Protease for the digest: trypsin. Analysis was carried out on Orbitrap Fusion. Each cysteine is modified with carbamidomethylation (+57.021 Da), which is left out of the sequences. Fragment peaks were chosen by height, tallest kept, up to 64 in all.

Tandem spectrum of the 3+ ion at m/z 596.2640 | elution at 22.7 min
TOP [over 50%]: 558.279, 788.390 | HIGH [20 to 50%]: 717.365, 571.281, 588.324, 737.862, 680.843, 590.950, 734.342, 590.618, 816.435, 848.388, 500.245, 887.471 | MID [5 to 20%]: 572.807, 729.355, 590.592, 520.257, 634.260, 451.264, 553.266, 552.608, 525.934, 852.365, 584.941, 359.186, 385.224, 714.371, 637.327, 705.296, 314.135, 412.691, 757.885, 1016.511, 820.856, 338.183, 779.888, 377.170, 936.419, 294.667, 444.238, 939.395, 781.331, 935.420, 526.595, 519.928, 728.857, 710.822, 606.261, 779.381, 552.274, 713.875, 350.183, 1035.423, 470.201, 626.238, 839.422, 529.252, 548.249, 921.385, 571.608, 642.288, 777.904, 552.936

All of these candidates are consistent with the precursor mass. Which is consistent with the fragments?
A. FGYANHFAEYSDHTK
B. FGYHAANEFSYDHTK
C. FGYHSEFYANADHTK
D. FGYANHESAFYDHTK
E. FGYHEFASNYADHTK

Choose E, FGYHEFASNYADHTK. Match counts for b and y ions: 3 for A, 4 for B, 4 for C, 3 for D and 10 for E.

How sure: 99%
Annotated peaks: 470.201 b8²⁺; 500.245 y4; 553.266 y5-H2O; 571.281 y5; 590.592 parent-NH3³⁺; 606.261 a5; 634.260 b5; 734.342 y6; 781.331 b6; 848.388 y7; 852.365 b7; 921.385 b8-H2O; 935.420 y8; 936.419 y8 13C; 939.395 b8; 1035.423 b9-H2O
Looks chimeric with: DPTNSEKEAVEHIYR (3+, m/z 596.62): 314.135 b3; 338.183 y2; 451.264 y3; 588.324 y4; 717.365 y5; 816.435 y6; 887.471 y7; 1016.511 y8